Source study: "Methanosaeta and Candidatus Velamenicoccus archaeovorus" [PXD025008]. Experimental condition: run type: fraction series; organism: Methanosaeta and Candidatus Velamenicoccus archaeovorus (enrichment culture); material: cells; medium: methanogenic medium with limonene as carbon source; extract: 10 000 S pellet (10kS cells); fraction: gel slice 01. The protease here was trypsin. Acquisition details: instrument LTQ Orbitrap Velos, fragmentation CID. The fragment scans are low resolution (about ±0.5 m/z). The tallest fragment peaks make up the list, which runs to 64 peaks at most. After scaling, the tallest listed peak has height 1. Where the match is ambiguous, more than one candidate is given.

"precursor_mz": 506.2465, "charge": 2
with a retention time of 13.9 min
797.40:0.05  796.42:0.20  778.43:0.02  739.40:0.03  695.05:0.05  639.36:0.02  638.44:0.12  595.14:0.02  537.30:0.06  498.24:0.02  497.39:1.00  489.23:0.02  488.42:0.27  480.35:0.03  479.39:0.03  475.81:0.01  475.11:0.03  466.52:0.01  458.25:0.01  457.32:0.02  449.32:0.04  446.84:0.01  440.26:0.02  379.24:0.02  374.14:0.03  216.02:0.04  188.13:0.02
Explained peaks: prec-H2O^2 497.39, y8 796.42, y6 638.44, y5 537.30, y8+i 797.40, b2 216.02, y9^2 449.32, y7 739.40, b5 475.11, b4 374.14, b5-H2O 457.32, y9-H2O^2 440.26, y8-H2O 778.43, a2 188.13, y3 379.24, y6+i 639.36
Candidates:
1) NTGTTGTGFR | 0.99
Mods: none; Elemental formula: C41H66N14O16; Calculated monoisotopic mass: 1010.4781 Da; Error: +0.3 ppm; Backbone bonds with an ion: 6 of 9; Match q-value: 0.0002; Precursor neutral mass: 1010.478 Da; Order not shown by the fragments: G6-T7, G8-R10